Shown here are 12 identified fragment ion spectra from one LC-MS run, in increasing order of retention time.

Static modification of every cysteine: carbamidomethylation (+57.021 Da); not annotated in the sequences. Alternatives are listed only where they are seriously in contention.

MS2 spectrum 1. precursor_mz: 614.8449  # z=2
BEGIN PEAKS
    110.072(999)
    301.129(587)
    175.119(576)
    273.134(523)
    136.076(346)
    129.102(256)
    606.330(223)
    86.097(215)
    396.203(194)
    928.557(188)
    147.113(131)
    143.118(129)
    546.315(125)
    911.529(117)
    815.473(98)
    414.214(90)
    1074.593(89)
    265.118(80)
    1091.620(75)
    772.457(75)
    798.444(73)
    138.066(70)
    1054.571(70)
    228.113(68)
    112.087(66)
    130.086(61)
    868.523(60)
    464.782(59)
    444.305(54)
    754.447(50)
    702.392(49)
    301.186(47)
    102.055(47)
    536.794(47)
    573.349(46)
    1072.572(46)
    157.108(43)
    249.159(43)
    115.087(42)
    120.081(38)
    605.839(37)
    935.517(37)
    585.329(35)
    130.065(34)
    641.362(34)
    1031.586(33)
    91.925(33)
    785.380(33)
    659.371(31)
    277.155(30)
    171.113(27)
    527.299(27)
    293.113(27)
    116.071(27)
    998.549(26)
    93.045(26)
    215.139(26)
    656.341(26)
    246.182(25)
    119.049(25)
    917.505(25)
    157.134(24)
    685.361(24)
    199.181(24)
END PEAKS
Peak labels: 86.10: imm L/I | 102.06: imm E | 110.07: imm H | 112.09: imm R-NH3 | 136.08: imm Y | 157.11: y1-H2O | 175.12: y1 | 249.16: internal-YI-CO | 273.13: a2 | 277.16: internal-YI | 301.13: b2 | 396.20: b3-H2O | 414.21: b3 | 444.31: y3 | 464.78: y7++ | 527.30: b4 | 546.32: y8++ | 573.35: y4 | 605.84: parent-H2O++ | 606.33: parent-NH3++ | 656.34: b5 | 685.36: y5-NH3 | 702.39: y5 | 785.38: b6 | 798.44: y6-NH3 | 815.47: y6 | 911.53: y7-NH3 | 928.56: y7 | 1054.57: b8 | 1074.59: y8-NH3 | 1091.62: y8
Match: HYIIEELRR (99%)
Molecular formula: C55H89N17O15; Taxon: Acetivibrio thermocellus; Stretches of unproven order: L7-R8

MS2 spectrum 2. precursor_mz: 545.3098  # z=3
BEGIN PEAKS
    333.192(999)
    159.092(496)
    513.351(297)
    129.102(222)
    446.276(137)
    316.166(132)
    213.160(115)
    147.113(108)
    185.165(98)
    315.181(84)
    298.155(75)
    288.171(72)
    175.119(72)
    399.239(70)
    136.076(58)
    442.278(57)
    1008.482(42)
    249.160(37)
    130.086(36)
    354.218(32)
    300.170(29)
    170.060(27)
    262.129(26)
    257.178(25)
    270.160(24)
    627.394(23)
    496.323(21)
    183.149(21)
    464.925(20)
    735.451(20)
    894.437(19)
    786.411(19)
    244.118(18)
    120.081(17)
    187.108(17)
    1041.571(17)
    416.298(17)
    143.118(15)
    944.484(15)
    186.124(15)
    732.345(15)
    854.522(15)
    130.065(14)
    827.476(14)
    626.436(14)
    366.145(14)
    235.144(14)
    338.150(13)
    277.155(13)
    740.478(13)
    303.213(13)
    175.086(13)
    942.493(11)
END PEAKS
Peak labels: 136.08: imm Y | 175.12: y1 | 244.12: b4-NH3++ | 257.18: y4++ | 303.21: y2 | 416.30: y3 | 496.32: y4-NH3 | 513.35: y4 | 626.44: y5 | 740.48: y6 | 854.52: y7 | 894.44: b7 | 944.48: b8-CH4SO | 1008.48: b8
Match: VKEM(+15.99)YLNNIPLKR (99%)
Molecular formula: C73H124N20O20S; Taxon: Acetivibrio thermocellus; Stretches of unproven order: V1-L6

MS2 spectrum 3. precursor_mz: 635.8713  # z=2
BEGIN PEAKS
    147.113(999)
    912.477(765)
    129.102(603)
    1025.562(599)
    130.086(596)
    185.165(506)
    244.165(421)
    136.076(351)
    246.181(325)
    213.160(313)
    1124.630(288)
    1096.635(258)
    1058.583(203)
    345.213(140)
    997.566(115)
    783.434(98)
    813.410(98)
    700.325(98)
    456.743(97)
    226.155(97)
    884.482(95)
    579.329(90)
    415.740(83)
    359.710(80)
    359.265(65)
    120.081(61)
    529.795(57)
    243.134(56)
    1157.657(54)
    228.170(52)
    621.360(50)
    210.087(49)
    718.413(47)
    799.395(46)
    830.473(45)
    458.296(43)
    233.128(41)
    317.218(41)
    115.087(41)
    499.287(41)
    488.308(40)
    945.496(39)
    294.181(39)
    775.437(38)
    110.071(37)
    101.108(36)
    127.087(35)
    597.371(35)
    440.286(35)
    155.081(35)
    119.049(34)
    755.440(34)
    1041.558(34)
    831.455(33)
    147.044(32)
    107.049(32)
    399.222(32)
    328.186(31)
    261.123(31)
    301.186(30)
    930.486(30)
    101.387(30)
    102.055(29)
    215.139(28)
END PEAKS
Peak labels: 101.11: imm K | 102.06: imm E | 129.10: y1-H2O | 130.09: y1-NH3 | 147.11: y1 | 185.17: a2 | 213.16: b2 | 215.14: internal-EL-CO | 228.17: y2-H2O | 243.13: internal-EL | 246.18: y2 | 328.19: internal-VID | 359.27: y3 | 415.74: y7++ | 456.74: b8++ | 488.31: y4 | 529.80: y9++ | 579.33: y10++ | 597.37: b5 | 755.44: a7 | 783.43: b7 | 830.47: y7 | 884.48: a8 | 912.48: b8 | 945.50: y8 | 997.57: a9 | 1025.56: b9 | 1041.56: y9-NH3 | 1058.58: y9 | 1096.64: a10 | 1124.63: b10 | 1157.66: y10
Match: IVIDRGEELVK (99%)
Molecular formula: C56H99N15O18; Taxon: Methanothermobacter thermautotrophicus; Stretches of unproven order: G6-E7

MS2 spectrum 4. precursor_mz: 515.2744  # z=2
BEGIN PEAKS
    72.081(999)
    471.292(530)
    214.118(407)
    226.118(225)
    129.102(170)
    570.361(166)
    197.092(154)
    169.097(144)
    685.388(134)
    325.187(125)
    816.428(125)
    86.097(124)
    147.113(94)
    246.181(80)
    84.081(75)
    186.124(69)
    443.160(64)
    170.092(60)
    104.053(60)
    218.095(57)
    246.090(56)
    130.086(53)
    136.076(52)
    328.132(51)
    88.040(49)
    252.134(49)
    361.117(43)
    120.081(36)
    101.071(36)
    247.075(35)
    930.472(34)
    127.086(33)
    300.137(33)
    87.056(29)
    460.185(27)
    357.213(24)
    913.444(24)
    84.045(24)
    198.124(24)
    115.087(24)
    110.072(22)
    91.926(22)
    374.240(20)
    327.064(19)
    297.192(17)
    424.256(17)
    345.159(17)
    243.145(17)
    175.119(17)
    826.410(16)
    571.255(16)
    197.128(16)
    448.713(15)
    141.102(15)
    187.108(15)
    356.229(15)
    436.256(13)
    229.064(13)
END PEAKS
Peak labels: 72.08: imm V | 84.05: imm Q-NH3 | 84.08: imm K-NH3 | 87.06: imm N | 88.04: imm D | 101.07: imm Q | 104.05: imm M | 129.10: y1-H2O | 130.09: y1-NH3 | 147.11: y1 | 186.12: a2 | 197.09: b2-NH3 | 197.13: internal-VP | 198.12: internal-PQ-CO | 214.12: b2 | 218.10: internal-NM-CO | 226.12: internal-PQ | 246.09: internal-NM | 246.18: y2 | 247.08: internal-MD | 325.19: internal-VPQ | 328.13: b3-NH3 | 345.16: b3 | 356.23: y3-H2O | 357.21: y3-NH3 | 361.12: internal-NMD | 374.24: y3 | 424.26: internal-VPQV | 443.16: b4-NH3 | 460.19: b4 | 471.29: y4 | 570.36: y5 | 685.39: y6 | 816.43: y7 | 913.44: y8-NH3 | 930.47: y8
Match: VNMDVPQVK (99%)
Molecular formula: C44H76N12O14S; Taxon: Acetivibrio thermocellus; Stretches of unproven order: none

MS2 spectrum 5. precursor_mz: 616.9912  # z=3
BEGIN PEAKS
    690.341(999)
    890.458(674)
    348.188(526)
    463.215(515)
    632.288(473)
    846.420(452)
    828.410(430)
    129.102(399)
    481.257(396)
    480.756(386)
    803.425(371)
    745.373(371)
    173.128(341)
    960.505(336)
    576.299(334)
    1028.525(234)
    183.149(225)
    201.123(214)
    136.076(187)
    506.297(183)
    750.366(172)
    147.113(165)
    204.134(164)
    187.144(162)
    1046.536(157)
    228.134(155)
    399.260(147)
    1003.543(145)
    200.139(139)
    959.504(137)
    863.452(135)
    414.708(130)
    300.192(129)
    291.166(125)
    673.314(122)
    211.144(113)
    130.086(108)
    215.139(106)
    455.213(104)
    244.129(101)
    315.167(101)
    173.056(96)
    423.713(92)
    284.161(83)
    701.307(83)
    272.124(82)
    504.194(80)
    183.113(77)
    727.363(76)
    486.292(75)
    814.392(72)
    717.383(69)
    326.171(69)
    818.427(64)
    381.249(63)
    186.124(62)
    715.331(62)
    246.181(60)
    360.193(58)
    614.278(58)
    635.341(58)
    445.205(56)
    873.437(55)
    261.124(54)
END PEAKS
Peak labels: 129.10: y1-H2O | 130.09: y1-NH3 | 147.11: y1 | 173.06: internal-DG | 173.13: internal-LS-CO | 183.11: internal-LS-H2O | 186.12: y2-H2O | 187.14: internal-IT-CO | 200.14: internal-IN-CO | 201.12: internal-LS | 204.13: y2 | 215.14: internal-IT | 228.13: internal-IN | 291.17: y3 | 315.17: internal-SIN | 348.19: y4 | 414.71: b8-H2O++ | 423.71: b8++ | 445.21: y5-H2O | 463.22: y5 | 576.30: y6 | 614.28: b6-H2O | 632.29: b6 | 673.31: y7-NH3 | 690.34: y7 | 717.38: y14++ | 727.36: b7-H2O | 745.37: b7 | 803.43: y8 | 818.43: a8 | 828.41: b8-H2O | 846.42: b8 | 873.44: y9-NH3 | 890.46: y9 | 959.50: b9 | 1003.54: y10 | 1028.53: b10-H2O | 1046.54: b10
Match: KTGETDITLSINIDGSGK (99%)
Molecular formula: C77H133N21O31; Taxon: Acetivibrio thermocellus; Stretches of unproven order: K1-E4, T5-D6

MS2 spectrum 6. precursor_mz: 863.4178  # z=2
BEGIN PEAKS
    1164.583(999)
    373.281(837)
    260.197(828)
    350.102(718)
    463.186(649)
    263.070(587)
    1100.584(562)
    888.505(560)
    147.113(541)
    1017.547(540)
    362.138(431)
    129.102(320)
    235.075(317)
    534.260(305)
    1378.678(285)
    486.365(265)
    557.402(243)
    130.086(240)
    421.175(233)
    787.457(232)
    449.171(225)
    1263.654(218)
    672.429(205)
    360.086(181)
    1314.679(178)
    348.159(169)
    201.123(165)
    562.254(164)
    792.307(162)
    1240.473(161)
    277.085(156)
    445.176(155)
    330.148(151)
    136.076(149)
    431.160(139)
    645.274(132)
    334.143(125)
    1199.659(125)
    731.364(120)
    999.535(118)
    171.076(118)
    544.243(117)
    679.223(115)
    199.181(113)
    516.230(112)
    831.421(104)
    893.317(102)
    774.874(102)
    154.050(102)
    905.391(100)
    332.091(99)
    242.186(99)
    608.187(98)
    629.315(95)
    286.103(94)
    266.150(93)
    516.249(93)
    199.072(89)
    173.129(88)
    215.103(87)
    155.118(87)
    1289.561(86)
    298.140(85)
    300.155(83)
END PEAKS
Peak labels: 129.10: y1-H2O | 130.09: y1-NH3 | 147.11: y1 | 173.13: a2 | 201.12: b2 | 215.10: internal-DV | 235.08: internal-SM(+15.99) | 242.19: y2-H2O | 260.20: y2 | 263.07: internal-M(+15.99)D | 277.09: internal-M(+15.99)E | 300.16: internal-DAI | 330.15: b3-H2O | 332.09: internal-SM(+15.99)D-H2O | 348.16: b3 | 350.10: internal-SM(+15.99)D | 362.14: internal-M(+15.99)DV | 373.28: y3 | 445.18: b4-H2O | 449.17: internal-SM(+15.99)DV | 463.19: b4 | 486.37: y4 | 534.26: a5 | 544.24: b5-H2O | 557.40: y5 | 562.25: b5 | 672.43: y6 | 787.46: y7 | 831.42: parent-CH4SO++ | 888.51: y8 | 999.54: y9-H2O | 1017.55: y9 | 1100.58: y10-CH4SO | 1164.58: y10 | 1199.66: y11-CH4SO | 1240.47: b11 | 1263.65: y11 | 1289.56: b12-CH4SO | 1314.68: y12-CH4SO | 1378.68: y12
Match: LSM(+15.99)DVM(+15.99)ETDDAIIIK (99%)
Molecular formula: C72H124N16O28S2; Stretches of unproven order: L1-S2

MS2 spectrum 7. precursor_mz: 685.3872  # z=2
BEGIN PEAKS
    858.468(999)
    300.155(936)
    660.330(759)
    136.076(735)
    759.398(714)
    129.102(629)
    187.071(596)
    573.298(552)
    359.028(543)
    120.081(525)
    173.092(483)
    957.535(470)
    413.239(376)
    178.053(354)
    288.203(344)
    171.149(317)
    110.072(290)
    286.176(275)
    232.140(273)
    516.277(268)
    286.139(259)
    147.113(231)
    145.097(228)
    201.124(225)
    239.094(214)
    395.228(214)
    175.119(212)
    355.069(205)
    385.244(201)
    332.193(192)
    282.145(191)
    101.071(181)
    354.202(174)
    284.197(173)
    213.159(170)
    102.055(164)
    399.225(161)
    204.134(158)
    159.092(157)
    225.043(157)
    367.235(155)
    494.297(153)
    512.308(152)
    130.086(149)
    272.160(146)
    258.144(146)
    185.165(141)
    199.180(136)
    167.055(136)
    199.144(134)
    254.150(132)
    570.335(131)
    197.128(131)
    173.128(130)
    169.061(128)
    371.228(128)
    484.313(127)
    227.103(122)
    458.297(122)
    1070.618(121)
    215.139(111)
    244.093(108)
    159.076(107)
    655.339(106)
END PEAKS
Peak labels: 102.06: a1 | 129.10: y1-H2O | 130.09: y1-NH3 | 147.11: y1 | 159.08: a2 | 169.06: b2-H2O | 171.15: internal-VV-CO | 185.17: internal-LV-CO | 187.07: b2 | 199.14: internal-VV | 204.13: y2 | 213.16: internal-LV | 258.14: y3-NH3 | 272.16: a3 | 282.15: b3-H2O | 284.20: internal-GLL | 286.18: internal-VVS | 300.16: b3 | 332.19: y4 | 385.24: a4 | 395.23: b4-H2O | 413.24: b4 | 484.31: a5 | 494.30: b5-H2O | 512.31: b5 | 516.28: y6 | 573.30: y7 | 660.33: y8 | 759.40: y9 | 858.47: y10 | 957.54: y11 | 1070.62: y12
Match: EGLLVVVSGPSGAGK (99%)
Molecular formula: C60H104N16O20; Taxon: Acetivibrio thermocellus; Stretches of unproven order: E1-G2, P10-S11, G12-A13

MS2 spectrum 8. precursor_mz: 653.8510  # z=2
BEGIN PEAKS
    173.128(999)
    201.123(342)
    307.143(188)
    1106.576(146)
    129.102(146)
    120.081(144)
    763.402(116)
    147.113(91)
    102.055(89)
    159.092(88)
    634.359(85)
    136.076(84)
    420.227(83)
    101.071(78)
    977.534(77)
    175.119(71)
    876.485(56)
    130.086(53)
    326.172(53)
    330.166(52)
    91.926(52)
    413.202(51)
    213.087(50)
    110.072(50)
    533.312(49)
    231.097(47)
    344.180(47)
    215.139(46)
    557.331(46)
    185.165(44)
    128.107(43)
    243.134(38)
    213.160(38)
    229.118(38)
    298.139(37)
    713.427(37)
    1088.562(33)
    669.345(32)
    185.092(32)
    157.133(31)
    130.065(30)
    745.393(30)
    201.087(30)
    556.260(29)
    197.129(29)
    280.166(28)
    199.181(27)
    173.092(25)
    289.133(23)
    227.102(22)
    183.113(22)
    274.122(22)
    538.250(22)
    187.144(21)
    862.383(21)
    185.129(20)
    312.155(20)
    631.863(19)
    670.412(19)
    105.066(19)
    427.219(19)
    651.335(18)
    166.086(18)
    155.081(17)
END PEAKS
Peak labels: 102.06: imm E | 129.10: y1-H2O | 130.09: y1-NH3 | 147.11: y1 | 173.13: a2 | 183.11: b2-H2O | 187.14: internal-TI-CO | 197.13: internal-TI-H2O | 201.12: b2 | 213.09: internal-ET-H2O | 215.14: internal-TI | 229.12: internal-VE | 231.10: internal-ET | 243.13: internal-IE | 274.12: internal-LC | 289.13: y2-H2O | 307.14: y2 | 312.16: b3-H2O | 326.17: internal-ETI-H2O | 330.17: b3 | 344.18: internal-ETI | 413.20: b4-H2O | 420.23: y3 | 533.31: y4 | 634.36: y5 | 745.39: y6-H2O | 763.40: y6 | 876.49: y7 | 977.53: y8 | 1088.56: y9-H2O | 1106.58: y9
Match: TVETIETLLCK (99%)
Molecular formula: C56H99N13O20S; Taxon: Acetivibrio thermocellus; Stretches of unproven order: T1-V2

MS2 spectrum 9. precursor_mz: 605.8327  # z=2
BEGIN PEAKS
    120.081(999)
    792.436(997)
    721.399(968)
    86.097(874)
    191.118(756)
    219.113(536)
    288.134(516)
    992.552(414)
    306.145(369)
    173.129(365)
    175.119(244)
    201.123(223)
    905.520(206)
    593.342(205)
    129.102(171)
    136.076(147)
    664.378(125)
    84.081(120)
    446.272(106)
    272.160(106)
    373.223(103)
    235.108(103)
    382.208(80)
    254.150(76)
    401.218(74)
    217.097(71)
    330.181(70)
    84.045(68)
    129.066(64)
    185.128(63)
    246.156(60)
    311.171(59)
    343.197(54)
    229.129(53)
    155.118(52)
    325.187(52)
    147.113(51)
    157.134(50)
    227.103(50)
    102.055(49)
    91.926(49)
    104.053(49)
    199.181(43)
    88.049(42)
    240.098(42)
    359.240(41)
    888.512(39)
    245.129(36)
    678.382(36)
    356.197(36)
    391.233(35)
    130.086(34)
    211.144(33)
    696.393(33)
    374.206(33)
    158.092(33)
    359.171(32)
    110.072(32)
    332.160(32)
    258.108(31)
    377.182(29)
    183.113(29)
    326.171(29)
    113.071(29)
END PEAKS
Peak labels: 86.10: imm L/I | 120.08: imm F | 129.07: internal-AG | 157.13: internal-LA-CO | 158.09: y1-NH3 | 173.13: internal-SL-CO | 175.12: y1 | 183.11: internal-SL-H2O | 185.13: internal-LA | 191.12: a2 | 201.12: internal-SL | 217.10: internal-FS-H2O | 219.11: b2 | 229.13: y2-NH3 | 235.11: internal-FS | 246.16: y2 | 254.15: internal-SLA-H2O | 272.16: internal-SLA | 288.13: b3-H2O | 306.15: b3 | 359.24: y3 | 401.22: b4-H2O | 446.27: y4 | 593.34: y5 | 664.38: y6 | 721.40: y7 | 792.44: y8 | 905.52: y9 | 992.55: y10
Match: AFSLAGAFSIAR (99%)
Molecular formula: C56H87N15O15; Taxon: Acetivibrio thermocellus; Stretches of unproven order: A1-F2

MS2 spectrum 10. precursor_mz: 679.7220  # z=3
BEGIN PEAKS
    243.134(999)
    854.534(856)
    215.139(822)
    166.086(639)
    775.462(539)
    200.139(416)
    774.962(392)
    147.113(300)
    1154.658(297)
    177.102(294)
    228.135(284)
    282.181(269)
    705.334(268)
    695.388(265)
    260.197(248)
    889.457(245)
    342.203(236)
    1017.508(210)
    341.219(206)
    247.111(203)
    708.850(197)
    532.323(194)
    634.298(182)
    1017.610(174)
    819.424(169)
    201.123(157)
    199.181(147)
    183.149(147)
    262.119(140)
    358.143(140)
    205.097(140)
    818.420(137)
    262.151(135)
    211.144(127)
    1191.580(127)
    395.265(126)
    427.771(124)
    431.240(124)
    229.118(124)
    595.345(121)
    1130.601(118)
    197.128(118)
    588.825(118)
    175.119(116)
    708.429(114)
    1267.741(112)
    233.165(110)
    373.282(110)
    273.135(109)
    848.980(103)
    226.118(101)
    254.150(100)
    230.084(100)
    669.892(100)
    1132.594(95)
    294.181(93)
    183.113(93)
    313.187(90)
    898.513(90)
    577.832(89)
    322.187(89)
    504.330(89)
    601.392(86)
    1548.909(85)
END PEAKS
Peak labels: 147.11: y1 | 215.14: a2 | 243.13: b2 | 254.15: internal-PGV | 260.20: y2 | 282.18: internal-PLA | 322.19: internal-ALH | 342.20: b3 | 373.28: y3 | 395.27: internal-PLAL | 427.77: y8++ | 532.32: internal-PLALH | 577.83: y10++ | 595.35: internal-PGVVEL | 601.39: y5 | 669.89: y12++ | 695.39: internal-PLALHY | 774.96: y14++ | 775.46: y14++ M+1 | 854.53: y8 | 1154.66: y10 | 1267.74: y11 | 1548.91: y14
Match: IEVM(+15.99)PLALHYPGVVELLK (99%)
Molecular formula: C96H157N21O25S; Taxon: Coprothermobacter proteolyticus; Stretches of unproven order: I1-E2, P5-L6, H9-Y10, P11-V13, V14-E15

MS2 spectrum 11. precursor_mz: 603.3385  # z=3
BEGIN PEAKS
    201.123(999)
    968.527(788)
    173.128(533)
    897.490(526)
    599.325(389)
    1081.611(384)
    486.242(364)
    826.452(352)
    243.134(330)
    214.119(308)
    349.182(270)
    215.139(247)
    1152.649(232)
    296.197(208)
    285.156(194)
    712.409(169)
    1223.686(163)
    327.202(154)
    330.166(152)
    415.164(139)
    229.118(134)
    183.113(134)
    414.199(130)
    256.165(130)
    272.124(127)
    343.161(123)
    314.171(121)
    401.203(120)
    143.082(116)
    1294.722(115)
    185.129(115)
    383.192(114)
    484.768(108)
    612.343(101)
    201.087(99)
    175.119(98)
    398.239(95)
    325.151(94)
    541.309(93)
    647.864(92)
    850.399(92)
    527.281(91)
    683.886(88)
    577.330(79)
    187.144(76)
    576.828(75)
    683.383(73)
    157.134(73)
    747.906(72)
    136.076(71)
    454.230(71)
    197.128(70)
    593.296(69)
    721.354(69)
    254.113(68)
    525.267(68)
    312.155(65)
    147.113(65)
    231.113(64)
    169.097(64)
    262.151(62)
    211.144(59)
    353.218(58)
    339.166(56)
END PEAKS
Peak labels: 143.08: internal-AA | 157.13: internal-AL-CO | 173.13: a2 | 175.12: y1 | 183.11: b2-H2O | 185.13: internal-AL | 201.09: internal-EA | 201.12: b2 | 214.12: internal-AAA | 215.14: internal-IE-CO | 243.13: internal-IE | 254.11: internal-EAA-H2O | 256.17: internal-AAL | 262.15: y2 | 272.12: internal-EAA | 285.16: internal-AAAA | 296.20: b3-H2O | 312.16: internal-SIE-H2O | 314.17: internal-IEA | 327.20: internal-AAAL | 330.17: internal-SIE | 343.16: internal-EAAA | 349.18: y3 | 401.20: internal-SIEA | 484.77: y9++ | 486.24: y4 | 541.31: y10++ | 576.83: y11++ | 577.33: y11++ M+1 | 599.33: y5 | 612.34: y12++ | 647.86: y13++ | 683.38: y14++ | 683.89: y14++ M+1 | 712.41: y6 | 747.91: y15++ | 826.45: y7 | 897.49: y8 | 968.53: y9 | 1081.61: y10 | 1152.65: y11 | 1223.69: y12 | 1294.72: y13
Match: ISIEAAAALAANILHSSR (99%)
Molecular formula: C78H134N24O25; Taxon: Methanothermobacter thermautotrophicus; Stretches of unproven order: I1-S2

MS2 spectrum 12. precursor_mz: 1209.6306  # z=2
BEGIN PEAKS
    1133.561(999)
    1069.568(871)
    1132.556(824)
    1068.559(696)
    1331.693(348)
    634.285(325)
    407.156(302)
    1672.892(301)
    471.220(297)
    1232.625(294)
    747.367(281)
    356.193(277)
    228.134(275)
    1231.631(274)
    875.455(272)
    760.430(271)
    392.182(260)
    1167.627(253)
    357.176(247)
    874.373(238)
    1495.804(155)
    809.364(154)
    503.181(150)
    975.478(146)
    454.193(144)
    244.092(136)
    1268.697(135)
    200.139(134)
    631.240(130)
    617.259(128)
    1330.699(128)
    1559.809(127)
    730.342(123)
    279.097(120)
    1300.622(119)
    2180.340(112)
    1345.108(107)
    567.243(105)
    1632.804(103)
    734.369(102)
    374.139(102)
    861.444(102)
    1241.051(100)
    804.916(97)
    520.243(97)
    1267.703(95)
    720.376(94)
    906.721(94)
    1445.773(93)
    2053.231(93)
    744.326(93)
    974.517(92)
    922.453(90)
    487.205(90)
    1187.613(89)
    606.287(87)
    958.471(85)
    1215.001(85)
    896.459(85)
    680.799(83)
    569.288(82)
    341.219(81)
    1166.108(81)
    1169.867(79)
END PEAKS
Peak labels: 200.14: a2 | 228.13: b2 | 356.19: b3 | 357.18: internal-LQD | 374.14: internal-PM(+15.99)E | 392.18: internal-DYI | 407.16: internal-QDY | 454.19: b4-NH3 | 471.22: b4 | 503.18: internal-PM(+15.99)EE | 520.24: internal-LQDY | 606.29: a5 | 617.26: b5-NH3 | 631.24: internal-PM(+15.99)EEQ | 634.29: b5 | 730.34: b6-NH3 | 744.33: internal-PM(+15.99)EEQI | 747.37: b6 | 974.52: y16++ | 975.48: b8 | 1068.56: y9-CH4SO | 1069.57: y9-CH4SO M+1 | 1132.56: y9 | 1133.56: y9 M+1 | 1167.63: y10-CH4SO | 1231.63: y10 | 1232.63: y10 M+1 | 1268.70: b11-H2O | 1330.70: y11
Match: NLQDYILDIVVPM(+15.99)EEQIEIK (90%)
Molecular formula: C108H176N24O36S; Taxon: Acetivibrio thermocellus; Stretches of unproven order: N1-L2, L7-D8, P12-K20

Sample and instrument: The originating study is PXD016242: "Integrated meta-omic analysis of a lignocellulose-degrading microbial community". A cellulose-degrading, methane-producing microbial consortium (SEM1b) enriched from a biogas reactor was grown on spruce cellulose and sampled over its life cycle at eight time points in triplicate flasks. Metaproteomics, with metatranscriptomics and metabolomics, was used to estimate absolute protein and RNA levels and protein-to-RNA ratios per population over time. The sample: organism: SEM1b microbial consortium (Ruminiclostridium thermocellum, Coprothermobacter proteolyticus, Methanothermobacter thermautotrophicus and others); material: cells from culture; medium: spruce cellulose medium; time: 13 h. Digestion was done with trypsin. For these measurements the instrument was Q Exactive and fragmentation was done by HCD.